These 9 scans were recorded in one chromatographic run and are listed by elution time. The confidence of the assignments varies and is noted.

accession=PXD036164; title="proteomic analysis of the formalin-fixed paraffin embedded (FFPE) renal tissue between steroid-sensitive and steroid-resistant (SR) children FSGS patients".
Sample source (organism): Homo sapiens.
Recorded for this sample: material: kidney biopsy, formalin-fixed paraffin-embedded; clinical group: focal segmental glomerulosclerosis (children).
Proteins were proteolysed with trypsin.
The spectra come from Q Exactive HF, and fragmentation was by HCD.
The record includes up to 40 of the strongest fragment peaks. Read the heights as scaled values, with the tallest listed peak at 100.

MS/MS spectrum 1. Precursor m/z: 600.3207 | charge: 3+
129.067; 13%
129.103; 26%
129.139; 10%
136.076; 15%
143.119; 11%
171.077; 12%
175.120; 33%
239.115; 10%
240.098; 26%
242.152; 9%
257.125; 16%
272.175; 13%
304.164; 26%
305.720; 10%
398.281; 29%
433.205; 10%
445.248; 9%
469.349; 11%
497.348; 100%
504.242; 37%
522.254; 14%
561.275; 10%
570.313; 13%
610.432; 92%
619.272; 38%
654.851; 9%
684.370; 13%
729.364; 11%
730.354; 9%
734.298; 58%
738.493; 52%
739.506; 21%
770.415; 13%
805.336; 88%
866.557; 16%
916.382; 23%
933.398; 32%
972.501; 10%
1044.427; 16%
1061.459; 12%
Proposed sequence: K(+28.03)IQVLQQQADDAEER
Confidence: 55%
Not ruled out: another sequence or form (45%)
Marked peaks: 129.139 = a1; 175.120 = y1; 242.152 = internal-IQ; 257.125 = internal-QQ; 304.164 = y2; 305.720 = b5++; 398.281 = b3; 433.205 = y3; 469.349 = a4; 497.348 = b4; 504.242 = y4; 610.432 = b5; 619.272 = y5; 734.298 = y6; 738.493 = b6; 805.336 = y7; 866.557 = b7; 916.382 = y8-NH3; 933.398 = y8; 1044.427 = y9-NH3; 1061.459 = y9

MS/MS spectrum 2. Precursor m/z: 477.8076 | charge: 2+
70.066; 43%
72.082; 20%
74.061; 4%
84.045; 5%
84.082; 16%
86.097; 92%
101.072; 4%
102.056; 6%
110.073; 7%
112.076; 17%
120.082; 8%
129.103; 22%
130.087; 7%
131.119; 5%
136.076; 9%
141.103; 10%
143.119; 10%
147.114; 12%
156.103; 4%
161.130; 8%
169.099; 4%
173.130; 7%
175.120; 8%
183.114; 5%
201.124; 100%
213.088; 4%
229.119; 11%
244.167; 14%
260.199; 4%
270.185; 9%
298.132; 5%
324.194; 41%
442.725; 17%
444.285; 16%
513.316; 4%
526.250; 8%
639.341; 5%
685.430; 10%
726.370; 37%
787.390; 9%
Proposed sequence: IK(+27.99)AAVPSIK
Confidence: 65%
Not ruled out: (+27.99)-IKAAVPSIK (20%)
Positional isomers that this scan does not fully resolve.
Marked peaks (top candidate): 70.066 = P immonium; 72.082 = V immonium; 84.082 = K-NH3 immonium; 86.097 = L/I immonium; 129.103 = y1-H2O; 130.087 = y1-NH3; 147.114 = y1; 173.130 = internal-SI-CO; 183.114 = internal-SI-H2O; 201.124 = internal-SI; 260.199 = y2; 270.185 = b2; 324.194 = b3-NH3; 444.285 = y4; 685.430 = y7

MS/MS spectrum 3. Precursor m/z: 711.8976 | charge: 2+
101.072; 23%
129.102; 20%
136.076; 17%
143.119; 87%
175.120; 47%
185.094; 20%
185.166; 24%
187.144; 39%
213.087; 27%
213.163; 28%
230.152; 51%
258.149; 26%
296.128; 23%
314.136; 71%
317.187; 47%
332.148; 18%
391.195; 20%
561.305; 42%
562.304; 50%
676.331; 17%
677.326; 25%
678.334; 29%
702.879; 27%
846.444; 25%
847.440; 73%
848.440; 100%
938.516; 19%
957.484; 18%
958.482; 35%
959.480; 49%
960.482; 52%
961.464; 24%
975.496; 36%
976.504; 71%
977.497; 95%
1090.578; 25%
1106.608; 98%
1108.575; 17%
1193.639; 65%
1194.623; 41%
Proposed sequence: SK(+14.02)SPAYTLVWTR
Confidence: 40%
Not ruled out: another sequence or form (60%)
Marked peaks: 136.076 = Y immonium; 175.120 = y1; 230.152 = b2; 317.187 = b3; 702.879 = p-H2O++; 938.516 = y7; 1106.608 = y9; 1193.639 = y10

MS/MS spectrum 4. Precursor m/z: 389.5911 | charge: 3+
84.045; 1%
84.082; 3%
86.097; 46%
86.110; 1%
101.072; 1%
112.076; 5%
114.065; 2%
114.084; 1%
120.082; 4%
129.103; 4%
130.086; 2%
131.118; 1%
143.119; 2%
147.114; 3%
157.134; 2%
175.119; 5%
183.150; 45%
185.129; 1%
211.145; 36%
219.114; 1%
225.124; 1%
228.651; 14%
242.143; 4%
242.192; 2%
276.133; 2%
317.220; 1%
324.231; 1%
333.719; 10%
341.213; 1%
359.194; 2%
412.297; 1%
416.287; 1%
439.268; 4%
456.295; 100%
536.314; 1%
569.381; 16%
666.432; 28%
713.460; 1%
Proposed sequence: unidentified

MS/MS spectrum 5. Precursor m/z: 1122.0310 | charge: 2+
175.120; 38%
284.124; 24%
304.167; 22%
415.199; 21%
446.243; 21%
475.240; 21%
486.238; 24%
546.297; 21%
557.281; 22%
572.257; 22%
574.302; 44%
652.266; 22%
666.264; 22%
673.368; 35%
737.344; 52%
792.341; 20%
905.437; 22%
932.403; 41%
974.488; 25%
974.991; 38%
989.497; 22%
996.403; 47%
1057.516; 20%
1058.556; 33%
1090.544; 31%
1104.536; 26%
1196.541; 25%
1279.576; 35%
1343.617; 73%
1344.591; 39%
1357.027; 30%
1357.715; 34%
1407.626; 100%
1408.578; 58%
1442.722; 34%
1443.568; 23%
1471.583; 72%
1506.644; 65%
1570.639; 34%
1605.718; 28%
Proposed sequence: VAAQGFVVGAM(+31.99)TVGMGYSM(+15.99)YR
Confidence: 30%
Not ruled out: VAAQGFVVGAMTVGM(+31.99)GYSM(+15.99)YR (5%); another sequence or form (65%)
Positional isomers that this scan does not fully resolve.
Marked peaks (top candidate): 175.120 = y1; 304.167 = internal-GFV; 557.281 = b6-NH3; 572.257 = y4; 574.302 = b6; 673.368 = b7; 792.341 = y6

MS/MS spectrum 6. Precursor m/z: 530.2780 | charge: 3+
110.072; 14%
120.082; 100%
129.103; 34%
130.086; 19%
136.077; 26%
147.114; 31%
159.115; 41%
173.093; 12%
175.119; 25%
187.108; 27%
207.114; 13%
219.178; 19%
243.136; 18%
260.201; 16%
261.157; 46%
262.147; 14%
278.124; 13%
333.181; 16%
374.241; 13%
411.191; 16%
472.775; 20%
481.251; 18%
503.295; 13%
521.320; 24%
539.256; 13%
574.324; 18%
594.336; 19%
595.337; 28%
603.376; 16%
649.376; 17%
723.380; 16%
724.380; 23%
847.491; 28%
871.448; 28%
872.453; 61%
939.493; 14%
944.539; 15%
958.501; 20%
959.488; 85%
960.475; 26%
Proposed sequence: AENAC(+57.02)VPPFTIE(+14.02)VK
Confidence: 35%
Not ruled out: another sequence or form (65%)
Marked peaks: 120.082 = F immonium; 129.103 = y1-H2O; 130.086 = y1-NH3; 147.114 = y1; 173.093 = a2; 472.775 = y8++; 603.376 = y5; 847.491 = y7; 944.539 = y8

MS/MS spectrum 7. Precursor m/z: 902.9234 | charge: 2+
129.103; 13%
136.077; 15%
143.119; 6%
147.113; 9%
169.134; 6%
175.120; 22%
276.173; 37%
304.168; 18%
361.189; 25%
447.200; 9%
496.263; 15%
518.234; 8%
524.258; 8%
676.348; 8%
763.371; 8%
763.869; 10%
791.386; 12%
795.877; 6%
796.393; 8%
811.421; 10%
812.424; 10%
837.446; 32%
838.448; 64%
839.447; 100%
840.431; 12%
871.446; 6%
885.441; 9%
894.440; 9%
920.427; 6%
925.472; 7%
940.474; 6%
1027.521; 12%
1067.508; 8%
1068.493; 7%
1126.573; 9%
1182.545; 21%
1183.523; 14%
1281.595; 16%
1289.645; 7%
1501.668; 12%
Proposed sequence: K(+27.99)FGYVDFESAEDLEK
Confidence: 90%
PTMs: formylation on K1 | Calculated mass: 1803.8203 Da | Order not shown by the fragments: K1-F2, V5-D6, S9-E14
Marked peaks: 129.103 = a1; 136.077 = Y immonium; 147.113 = y1; 276.173 = a2; 304.168 = b2; 361.189 = b3; 524.258 = b4; 791.386 = y7; 920.427 = y8; 1067.508 = y9; 1281.595 = y11; 1501.668 = y13

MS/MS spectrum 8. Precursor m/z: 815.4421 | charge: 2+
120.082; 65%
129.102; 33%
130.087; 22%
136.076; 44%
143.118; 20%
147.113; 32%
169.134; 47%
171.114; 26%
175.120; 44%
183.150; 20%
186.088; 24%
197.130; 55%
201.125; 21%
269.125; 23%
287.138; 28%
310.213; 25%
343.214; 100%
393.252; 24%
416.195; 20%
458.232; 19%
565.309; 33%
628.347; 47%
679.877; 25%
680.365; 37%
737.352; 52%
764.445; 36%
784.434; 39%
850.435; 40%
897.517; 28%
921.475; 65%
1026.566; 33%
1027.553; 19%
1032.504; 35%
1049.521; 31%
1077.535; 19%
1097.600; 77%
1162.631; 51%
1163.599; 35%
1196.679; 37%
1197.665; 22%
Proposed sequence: ANTFVAELK(+27.99)GLDPAR
Confidence: 90%
PTMs: formylation on K9 | Calculated mass: 1628.8522 Da | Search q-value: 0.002 | Order not shown by the fragments: A1-N2, G10-L11, P13-A14
Marked peaks: 120.082 = F immonium; 143.118 = internal-VA-CO; 171.114 = internal-VA; 175.120 = y1; 186.088 = b2; 269.125 = b3-H2O; 287.138 = b3; 343.214 = y3; 416.195 = b4-H2O; 458.232 = y4; 628.347 = y6; 784.434 = y7; 897.517 = y8; 1026.566 = y9; 1097.600 = y10; 1196.679 = y11

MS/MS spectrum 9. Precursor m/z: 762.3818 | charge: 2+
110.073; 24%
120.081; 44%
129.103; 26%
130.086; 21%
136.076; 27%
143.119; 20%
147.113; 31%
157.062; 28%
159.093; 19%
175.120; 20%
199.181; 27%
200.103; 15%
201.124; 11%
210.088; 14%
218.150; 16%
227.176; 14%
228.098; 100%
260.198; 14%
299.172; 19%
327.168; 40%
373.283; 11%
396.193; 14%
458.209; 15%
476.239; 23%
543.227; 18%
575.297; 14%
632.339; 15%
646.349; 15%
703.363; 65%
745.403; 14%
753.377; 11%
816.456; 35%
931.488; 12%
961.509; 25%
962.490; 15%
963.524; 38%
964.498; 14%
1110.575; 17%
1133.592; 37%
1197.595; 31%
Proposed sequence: (+27.99)-QAVSM(+15.99)FLGAVEEAK
Confidence: 90%
PTMs: formylation on the N-terminus and oxidation on M5 | Calculated mass: 1522.7337 Da | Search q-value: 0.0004 | Order not shown by the fragments: none
Marked peaks: 120.081 = F immonium; 129.103 = y1-H2O; 130.086 = y1-NH3; 147.113 = y1; 157.062 = b1; 200.103 = a2; 201.124 = y2-NH3; 210.088 = b2-H2O; 218.150 = y2; 228.098 = b2; 299.172 = a3; 327.168 = b3; 396.193 = b4-H2O; 476.239 = y4; 543.227 = b5-H2O; 575.297 = y5; 646.349 = y6; 703.363 = y7; 753.377 = p-H2O++; 816.456 = y8; 963.524 = y9; 1110.575 = y10; 1133.592 = y11-CH4SO; 1197.595 = y11